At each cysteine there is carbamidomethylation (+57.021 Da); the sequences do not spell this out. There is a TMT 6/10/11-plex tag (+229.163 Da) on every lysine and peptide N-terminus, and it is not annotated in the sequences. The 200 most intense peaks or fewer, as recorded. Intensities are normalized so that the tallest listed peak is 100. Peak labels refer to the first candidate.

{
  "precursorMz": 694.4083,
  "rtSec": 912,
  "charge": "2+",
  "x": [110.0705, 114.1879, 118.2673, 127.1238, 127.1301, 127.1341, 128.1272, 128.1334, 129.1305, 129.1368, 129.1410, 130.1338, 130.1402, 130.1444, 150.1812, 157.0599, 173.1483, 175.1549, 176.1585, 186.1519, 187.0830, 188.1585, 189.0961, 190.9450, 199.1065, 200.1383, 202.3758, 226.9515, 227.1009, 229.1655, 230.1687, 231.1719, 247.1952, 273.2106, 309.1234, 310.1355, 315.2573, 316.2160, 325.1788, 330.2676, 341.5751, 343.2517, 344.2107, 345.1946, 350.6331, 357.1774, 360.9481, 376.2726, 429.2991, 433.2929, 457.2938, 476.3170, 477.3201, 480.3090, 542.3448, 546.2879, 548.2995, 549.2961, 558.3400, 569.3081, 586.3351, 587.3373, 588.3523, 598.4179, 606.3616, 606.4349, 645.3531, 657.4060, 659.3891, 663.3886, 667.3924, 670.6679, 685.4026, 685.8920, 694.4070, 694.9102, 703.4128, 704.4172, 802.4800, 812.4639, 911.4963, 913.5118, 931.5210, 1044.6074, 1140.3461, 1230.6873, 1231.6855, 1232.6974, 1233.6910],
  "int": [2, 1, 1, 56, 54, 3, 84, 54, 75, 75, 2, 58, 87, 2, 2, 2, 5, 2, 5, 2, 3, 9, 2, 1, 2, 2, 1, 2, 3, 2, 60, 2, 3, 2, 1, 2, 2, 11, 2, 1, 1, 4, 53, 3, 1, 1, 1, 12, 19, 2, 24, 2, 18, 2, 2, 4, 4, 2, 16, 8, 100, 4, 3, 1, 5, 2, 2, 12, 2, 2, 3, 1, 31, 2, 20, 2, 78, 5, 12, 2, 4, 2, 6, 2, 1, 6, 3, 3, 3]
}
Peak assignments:
- 586.3351: b3
- 130.1402: tag reporter
- 128.1272: tag reporter
- 703.4128: y4
- 129.1368: tag reporter
- 129.1305: tag reporter
- 230.1687: cleaved tag
- 130.1338: tag reporter
- 127.1238: tag reporter
- 127.1301: tag reporter
- 128.1334: tag reporter
- 344.2107: b1
- 685.4026: b4
- 457.2938: b2
- 694.4070: prec^2
- 429.2991: a2
- 477.3201: y2
- 558.3400: a3
- 376.2726: y1
- 802.4800: y5
- 657.4060: a4
- 316.2160: a1
- 569.3081: b3-NH3
- 931.5210: y6
- 606.3616: y3
- 704.4172: y4 iso1
- 587.3373: b3 iso1
- 911.4963: b6
- 227.1009: internal PE
- 667.3924: b4-H2O
- 588.3523: y3-H2O
- 127.1341: tag reporter
- 694.9102: prec^2 iso1
- 129.1410: tag reporter
- 231.1719: cleaved tag iso1
- 1044.6074: y7
- 130.1444: tag reporter
- 913.5118: y6-H2O
- 199.1065: internal PE-CO
- 685.8920: prec-NH3^2
Best hit: NIEVPETK, secure
Modified residues: only the fixed ones | Elemental formula: C56[13C]8H108N12[15N]2O19 | Theoretical neutral mass: 1386.8124 Da | Precursor mass error: -7.5 ppm | Explained intensity: 90% | Measured neutral mass: 1386.802 Da | Residues whose order the peaks leave open: none

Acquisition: The sample was digested using trypsin. The method of fragmentation was HCD.